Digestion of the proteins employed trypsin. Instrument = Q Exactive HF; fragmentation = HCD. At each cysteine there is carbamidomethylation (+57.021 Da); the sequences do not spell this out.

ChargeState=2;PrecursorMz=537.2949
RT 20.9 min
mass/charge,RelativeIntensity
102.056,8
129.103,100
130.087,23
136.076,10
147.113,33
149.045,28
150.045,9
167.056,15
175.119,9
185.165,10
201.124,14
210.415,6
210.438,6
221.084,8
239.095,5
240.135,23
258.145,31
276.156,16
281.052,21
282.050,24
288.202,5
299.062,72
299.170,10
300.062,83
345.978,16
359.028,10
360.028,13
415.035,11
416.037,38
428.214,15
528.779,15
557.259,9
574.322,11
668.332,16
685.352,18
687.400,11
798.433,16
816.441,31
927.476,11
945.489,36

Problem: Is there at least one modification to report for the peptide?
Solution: Negative.

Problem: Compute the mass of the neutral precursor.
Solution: The expression (m/z − 1.00728) × 2 evaluates to 1072.575 Da.

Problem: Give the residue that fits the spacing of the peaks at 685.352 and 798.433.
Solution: A difference of 113.081 is observed; it matches leucine or isoleucine (L/I), residue mass 113.084.

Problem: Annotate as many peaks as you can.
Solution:
147.113 → y1 +K
276.156 → y2 +E
574.322 → y5 +NAI
687.400 → y6 +I
816.441 → y7 +E
945.489 → y8 +E
258.145 → b2 +KE
685.352 → b6
798.433 → b7 +I
927.476 → b8 +E
129.103 → y1-H2O
130.087 → y1-NH3
240.135 → b2-H2O
668.332 → b6-NH3
528.779 → p-NH3²⁺
299.170 → internal-INA
428.214 → internal-EINA
102.056 → E immonium

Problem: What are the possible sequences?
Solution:
  KEEINAIEK (99%)

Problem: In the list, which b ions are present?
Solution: b2, b6, b7 and b8.